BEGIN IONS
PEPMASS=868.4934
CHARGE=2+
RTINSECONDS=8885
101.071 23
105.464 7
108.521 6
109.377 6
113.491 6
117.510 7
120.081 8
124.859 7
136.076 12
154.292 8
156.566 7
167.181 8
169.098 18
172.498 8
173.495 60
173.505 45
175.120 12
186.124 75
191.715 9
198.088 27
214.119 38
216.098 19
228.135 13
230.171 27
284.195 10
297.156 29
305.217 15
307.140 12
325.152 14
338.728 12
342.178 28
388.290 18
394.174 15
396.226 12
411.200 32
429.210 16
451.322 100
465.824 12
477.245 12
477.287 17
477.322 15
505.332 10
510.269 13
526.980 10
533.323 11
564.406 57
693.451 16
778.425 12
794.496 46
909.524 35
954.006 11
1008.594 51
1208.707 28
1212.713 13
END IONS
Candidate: NVQSVSIVDTELK(+304.21) (confident)
Modifications: a TMTpro tag on K13; Chemical formula: C69[13C]7H131N17[15N]2O26; Calculated mass: 1734.9688 Da; Mass error: +2.0 ppm; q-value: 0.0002; Organism: Mus musculus; Neutral mass: 1734.972 Da; Order not shown by the fragments: N1-V2, S6-I7
Fragment matches:
m/z 101.071: immonium Q
m/z 186.124: a2
m/z 198.088: internal-QS-H2O
m/z 214.119: b2
m/z 216.098: internal-QS
m/z 228.135: internal-VQ
m/z 305.217: whole tag
m/z 325.152: b3-NH3
m/z 342.178: b3
m/z 411.200: b4-H2O
m/z 429.210: b4
m/z 451.322: y1
m/z 510.269: b5-H2O
m/z 564.406: y2
m/z 693.451: y3
m/z 794.496: y4
m/z 909.524: y5
m/z 1008.594: y6
m/z 1208.707: y8

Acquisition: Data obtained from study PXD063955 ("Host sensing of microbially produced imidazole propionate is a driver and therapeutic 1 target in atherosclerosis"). organism=Mus musculus. Digestion enzyme: trypsin. The instrument was Orbitrap Fusion, and the fragmentation method was HCD.